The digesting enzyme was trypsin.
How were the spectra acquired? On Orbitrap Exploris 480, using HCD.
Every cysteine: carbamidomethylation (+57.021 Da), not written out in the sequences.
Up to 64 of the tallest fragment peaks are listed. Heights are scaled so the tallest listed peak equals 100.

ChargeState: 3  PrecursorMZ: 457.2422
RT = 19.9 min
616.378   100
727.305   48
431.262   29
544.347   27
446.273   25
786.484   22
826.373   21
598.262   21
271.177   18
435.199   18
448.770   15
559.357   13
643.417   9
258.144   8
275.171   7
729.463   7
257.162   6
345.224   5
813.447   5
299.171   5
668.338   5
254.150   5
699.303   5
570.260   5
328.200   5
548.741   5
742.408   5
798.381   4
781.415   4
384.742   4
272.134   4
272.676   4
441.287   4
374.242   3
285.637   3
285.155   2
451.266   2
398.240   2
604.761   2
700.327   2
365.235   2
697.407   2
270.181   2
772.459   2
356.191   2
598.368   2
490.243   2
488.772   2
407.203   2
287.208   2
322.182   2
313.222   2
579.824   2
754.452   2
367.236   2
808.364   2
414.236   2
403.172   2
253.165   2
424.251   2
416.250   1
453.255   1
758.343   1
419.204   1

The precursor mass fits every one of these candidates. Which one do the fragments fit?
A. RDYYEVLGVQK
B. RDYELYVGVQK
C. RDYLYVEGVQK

Best fit: A

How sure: 99%
Peak identities: 727.31 [b5], 431.26 [y4], 544.35 [y5], 826.37 [b6], 598.26 [b4], 435.20 [b3], 643.42 [y6], 258.14 [y2-NH3], 275.17 [y2], 257.16 [y2-H2O], 798.38 [a6], 272.13 [b2], 272.68 [y5++], 374.24 [y3], 285.16 [int. GVQ], 398.24 [int. LGVQ], 270.18 [int. VLG], 772.46 [y7], 407.20 [a3], 754.45 [y7-H2O], 808.36 [b6-H2O], 414.24 [y4-NH3]
Probably mixed in: GAGLGLTVAR/2 at m/z 457.77, with 299.17 [b4], 345.22 [y3], 356.19 [b5], 446.27 [y4], 559.36 [y5], 616.38 [y6], 729.46 [y7], 786.48 [y8]